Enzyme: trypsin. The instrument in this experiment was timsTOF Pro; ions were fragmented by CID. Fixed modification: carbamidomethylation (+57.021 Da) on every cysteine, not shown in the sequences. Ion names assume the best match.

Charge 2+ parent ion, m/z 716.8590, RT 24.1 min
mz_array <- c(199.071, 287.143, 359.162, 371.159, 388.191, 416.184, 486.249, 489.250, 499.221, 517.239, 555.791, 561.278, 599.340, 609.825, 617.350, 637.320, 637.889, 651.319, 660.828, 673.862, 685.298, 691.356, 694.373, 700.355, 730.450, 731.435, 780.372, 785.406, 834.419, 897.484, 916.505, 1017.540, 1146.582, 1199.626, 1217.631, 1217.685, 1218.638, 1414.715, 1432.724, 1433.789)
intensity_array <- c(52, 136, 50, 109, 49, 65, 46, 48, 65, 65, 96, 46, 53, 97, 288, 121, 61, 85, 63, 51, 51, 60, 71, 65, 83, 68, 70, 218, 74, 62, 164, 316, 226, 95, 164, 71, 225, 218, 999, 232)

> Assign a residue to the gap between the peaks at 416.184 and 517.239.
Observed 101.055, residue mass 101.048, matched to threonine (T).

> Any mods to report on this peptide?
The answer is no.

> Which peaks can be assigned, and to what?
489.250,y4
617.350,y5
916.505,y8
1017.540,y9
1146.582,y10
1217.631,y11
287.143,b3
416.184,b4
517.239,b5
651.319,b12 2+
1199.626,y11-H2O
199.071,b2-NH3
499.221,b5-H2O
685.298,b7-H2O
561.278,b11-NH3 2+
388.191,a4
1432.724,precursor
359.162,internal-AETG
486.249,internal-KGHY
1218.638,y11 iso1

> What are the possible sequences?
SQAETGEIKGHYL, 99%

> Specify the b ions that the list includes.
b3, b4, b5 and b12.

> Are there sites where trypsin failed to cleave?
1 missed, following K9.

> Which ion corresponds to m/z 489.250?
The identity of the m/z 489.250 peak is y4: the last 4 residues (GHYL), charge 1+.